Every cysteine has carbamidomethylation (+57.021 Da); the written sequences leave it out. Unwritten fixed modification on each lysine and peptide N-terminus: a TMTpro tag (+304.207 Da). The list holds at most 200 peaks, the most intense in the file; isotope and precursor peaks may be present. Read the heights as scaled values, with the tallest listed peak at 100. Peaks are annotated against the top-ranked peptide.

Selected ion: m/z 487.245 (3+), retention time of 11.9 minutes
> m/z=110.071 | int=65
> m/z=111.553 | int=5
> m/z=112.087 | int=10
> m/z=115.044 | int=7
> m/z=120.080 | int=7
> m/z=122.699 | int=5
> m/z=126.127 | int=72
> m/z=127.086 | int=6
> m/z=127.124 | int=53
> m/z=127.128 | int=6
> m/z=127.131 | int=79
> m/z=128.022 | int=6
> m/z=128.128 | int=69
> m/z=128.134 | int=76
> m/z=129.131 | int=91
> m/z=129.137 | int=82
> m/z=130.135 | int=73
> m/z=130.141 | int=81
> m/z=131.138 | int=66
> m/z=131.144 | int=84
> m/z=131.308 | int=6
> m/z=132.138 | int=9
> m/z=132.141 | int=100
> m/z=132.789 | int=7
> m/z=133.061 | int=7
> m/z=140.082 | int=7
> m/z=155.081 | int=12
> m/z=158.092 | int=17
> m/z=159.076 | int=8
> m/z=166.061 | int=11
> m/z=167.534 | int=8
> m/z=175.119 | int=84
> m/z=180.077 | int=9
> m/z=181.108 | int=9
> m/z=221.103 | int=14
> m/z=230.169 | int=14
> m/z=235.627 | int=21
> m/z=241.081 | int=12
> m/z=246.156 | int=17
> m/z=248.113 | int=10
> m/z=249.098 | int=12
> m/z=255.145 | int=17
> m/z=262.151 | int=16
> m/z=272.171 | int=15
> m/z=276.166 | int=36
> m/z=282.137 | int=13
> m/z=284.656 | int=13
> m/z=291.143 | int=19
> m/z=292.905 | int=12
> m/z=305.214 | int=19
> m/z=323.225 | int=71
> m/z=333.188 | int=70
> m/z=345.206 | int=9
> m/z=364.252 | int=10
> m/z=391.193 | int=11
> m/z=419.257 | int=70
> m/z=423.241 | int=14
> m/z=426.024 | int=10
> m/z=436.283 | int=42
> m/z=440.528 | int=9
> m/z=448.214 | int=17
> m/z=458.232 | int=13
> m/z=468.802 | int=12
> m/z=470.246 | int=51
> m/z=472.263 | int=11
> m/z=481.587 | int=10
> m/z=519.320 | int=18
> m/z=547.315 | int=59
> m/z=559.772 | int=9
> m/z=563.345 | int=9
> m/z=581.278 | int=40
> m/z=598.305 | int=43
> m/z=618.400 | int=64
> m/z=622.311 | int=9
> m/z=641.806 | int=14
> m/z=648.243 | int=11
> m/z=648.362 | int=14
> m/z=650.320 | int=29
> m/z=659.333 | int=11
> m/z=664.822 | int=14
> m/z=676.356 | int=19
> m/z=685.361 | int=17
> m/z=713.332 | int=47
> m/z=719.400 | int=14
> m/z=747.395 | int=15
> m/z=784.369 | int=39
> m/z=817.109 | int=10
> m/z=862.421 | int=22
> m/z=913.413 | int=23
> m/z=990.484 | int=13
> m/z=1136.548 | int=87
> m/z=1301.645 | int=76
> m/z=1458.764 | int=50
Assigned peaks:
ion	m/z
immonium H	110.07
immonium R-NH3	112.09
reporter ion	126.13
reporter ion	127.12
reporter ion	127.13
reporter ion	127.13
reporter ion	128.13
reporter ion	128.13
reporter ion	129.13
reporter ion	129.14
reporter ion	130.14
reporter ion	130.14
reporter ion	131.14
reporter ion	131.14
reporter ion	132.14
reporter ion	132.14
y1-NH3	158.09
int. SA	159.08
y1	175.12
y4^2+	235.63
y2	246.16
y5-NH3^2+	291.14
tag ion	305.21
y3	333.19
b1	419.26
y4	470.25
a2	519.32
b2	547.32
y5-NH3	581.28
y5	598.31
a3	648.36
b3-NH3	659.33
b3	676.36
y6	713.33
a4	719.40
b4	747.40
y7	784.37
b5	862.42
y8	913.41
b6	990.48
Top hit: NQEADQHSAR (0.99)
Mods: only the fixed ones
Formula: C52[13C]7H95N19[15N]2O22
Source protein: Brefeldin A-inhibited guanine nucleotide-exchange protein 3 (Arfgef3, Q3UGY8)
Residues: 661-670
Taxon: Mus musculus
Precursor neutral mass: 1458.713 Da
Stretches of unproven order: none

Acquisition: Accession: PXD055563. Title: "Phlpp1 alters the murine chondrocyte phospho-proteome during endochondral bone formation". organism=Mus musculus. Experimental condition: material: chondrocytes; extract: total protein (unenriched); fraction: 07. Enzymatic digestion was performed using trypsin. Instrument = Orbitrap Fusion Lumos.